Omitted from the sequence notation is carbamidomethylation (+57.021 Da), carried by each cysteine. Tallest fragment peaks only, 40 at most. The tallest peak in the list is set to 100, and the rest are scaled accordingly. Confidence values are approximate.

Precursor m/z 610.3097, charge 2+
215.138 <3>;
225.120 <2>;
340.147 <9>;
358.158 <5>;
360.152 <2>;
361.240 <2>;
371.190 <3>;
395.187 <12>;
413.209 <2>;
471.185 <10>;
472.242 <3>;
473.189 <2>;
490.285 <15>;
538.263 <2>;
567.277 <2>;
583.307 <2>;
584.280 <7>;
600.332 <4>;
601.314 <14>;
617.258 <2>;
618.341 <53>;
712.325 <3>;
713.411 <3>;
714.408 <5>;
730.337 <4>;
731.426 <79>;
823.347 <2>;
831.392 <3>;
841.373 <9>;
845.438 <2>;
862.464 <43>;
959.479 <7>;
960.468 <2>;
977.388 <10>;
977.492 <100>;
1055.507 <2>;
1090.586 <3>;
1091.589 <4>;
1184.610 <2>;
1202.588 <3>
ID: EIDMLQELTK
Assignment confidence: very high
Competing matches: none close
Modified residues: none
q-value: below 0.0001
Source protein: NADH dehydrogenase [ubiquinone] flavoprotein 1, mitochondrial (PDIGIT_LOCUS3753, A0A9W4XJF3)
Residues: 431-440
Taxon: Periconia digitata
Precursor neutral mass: 1218.605 Da
Residues the ladder does not order: L8-K10
Fragment assignments: 977.492 (y8) | 731.426 (y6) | 618.341 (y5) | 862.464 (y7) | 490.285 (y4) | 601.314 (precursor-H2O++) | 471.185 (b4-H2O) | 340.147 (b3-H2O) | 841.373 (b7-H2O) | 959.479 (y8-H2O) | 358.158 (b3) | 714.408 (y6-NH3) | 1091.589 (y9 iso1) | 730.337 (b6) | 600.332 (y5-H2O) | 1090.586 (y9) | 712.325 (b6-H2O) | 371.190 (internal LQE) | 215.138 (a2) | 713.411 (y6-H2O) | 225.120 (b2-H2O) | 361.240 (y3) | 960.468 (y8-NH3) | 845.438 (y7-NH3) | 1055.507 (b9-H2O)

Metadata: Derived from Periconia digitata. Sample conditions: strain: Y3 (CNCM I-4278); material: mycelium. The digesting enzyme was trypsin. Data acquired on timsTOF Pro.